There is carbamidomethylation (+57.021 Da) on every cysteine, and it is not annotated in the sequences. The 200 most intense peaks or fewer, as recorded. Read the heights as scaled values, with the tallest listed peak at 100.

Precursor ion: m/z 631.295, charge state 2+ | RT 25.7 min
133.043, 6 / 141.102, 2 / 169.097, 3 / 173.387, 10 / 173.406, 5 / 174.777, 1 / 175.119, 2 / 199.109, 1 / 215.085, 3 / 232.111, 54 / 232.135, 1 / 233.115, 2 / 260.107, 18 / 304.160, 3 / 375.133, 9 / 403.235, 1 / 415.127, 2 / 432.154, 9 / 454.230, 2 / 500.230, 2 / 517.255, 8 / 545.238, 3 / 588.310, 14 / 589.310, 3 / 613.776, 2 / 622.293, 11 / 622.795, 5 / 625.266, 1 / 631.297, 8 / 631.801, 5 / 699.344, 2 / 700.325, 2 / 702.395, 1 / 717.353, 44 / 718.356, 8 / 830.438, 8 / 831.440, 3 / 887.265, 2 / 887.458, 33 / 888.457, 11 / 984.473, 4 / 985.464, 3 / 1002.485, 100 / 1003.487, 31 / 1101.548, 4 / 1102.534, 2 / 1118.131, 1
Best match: CVN(deam)GIEANVER
Confidence: confident, 99%
Next best: none
Mods: deamidation on N3
Calculated mass: 1260.5769 Da
Backbone bonds with an ion: 8 of 10
Species: Ferrimicrobium acidiphilum
Neutral mass: 1260.575 Da
Fragment ions: 133.043 a_1 | 175.119 y_1 | 232.111 a_2 | 233.115 a_2 iso1 | 260.107 b_2 | 304.160 y_2 | 375.133 b_3 | 415.127 b_4-NH3 | 432.154 b_4 | 545.238 b_5 | 588.310 y_5 | 589.310 y_5 iso1 | 622.293 parent-H2O++ | 622.795 parent-H2O++ iso1 | 631.297 parent++ | 631.801 parent++ iso1 | 699.344 y_6-H2O | 700.325 y_6-NH3 | 717.353 y_6 | 718.356 y_6 iso1 | 830.438 y_7 | 831.440 y_7 iso1 | 887.458 y_8 | 888.457 y_8 iso1 | 984.473 y_9-H2O | 985.464 y_9-NH3 | 1002.485 y_9 | 1003.487 y_9 iso1 | 1101.548 y_10

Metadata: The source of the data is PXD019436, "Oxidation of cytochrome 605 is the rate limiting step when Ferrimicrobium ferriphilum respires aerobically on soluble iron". The biological source of the sample is Ferrimicrobium acidiphilum DSM 19497. The sample: run type: fraction series; strain: DSM 19497; material: cells; fraction: basic reverse phase fraction 03. Peptides were produced with trypsin as the protease. Run on Orbitrap Fusion, fragmented with HCD.